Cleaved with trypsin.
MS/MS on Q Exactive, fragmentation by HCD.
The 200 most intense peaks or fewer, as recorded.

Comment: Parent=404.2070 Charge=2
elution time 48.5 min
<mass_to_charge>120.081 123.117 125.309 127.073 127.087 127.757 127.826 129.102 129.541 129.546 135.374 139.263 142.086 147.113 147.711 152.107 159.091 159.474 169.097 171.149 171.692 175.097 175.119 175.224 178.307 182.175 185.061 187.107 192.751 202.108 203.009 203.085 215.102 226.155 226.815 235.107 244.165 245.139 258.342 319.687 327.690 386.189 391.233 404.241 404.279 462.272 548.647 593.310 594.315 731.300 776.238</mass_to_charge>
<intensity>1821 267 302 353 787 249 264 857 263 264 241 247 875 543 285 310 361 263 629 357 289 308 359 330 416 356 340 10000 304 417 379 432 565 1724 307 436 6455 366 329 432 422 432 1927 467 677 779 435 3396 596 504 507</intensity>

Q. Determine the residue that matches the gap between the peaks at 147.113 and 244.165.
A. Observed 97.052, residue mass 97.053, matched to proline (P).

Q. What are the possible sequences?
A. DVMAFPK
ID confidence: 99%

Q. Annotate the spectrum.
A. 120.081 (Imm-F), 129.102 (y1-H2O), 147.113 (y1), 187.107 (a2), 203.085 (internal MA), 215.102 (b2), 226.155 (y2-H2O), 244.165 (y2), 391.233 (y3), 462.272 (y4), 593.310 (y5), 594.315 (y5 isotope)

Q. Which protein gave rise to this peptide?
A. Aspartate--tRNA(Asp/Asn) ligase (aspS, A0A2K8U4A5), residues 555 to 561.

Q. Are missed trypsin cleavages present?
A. No.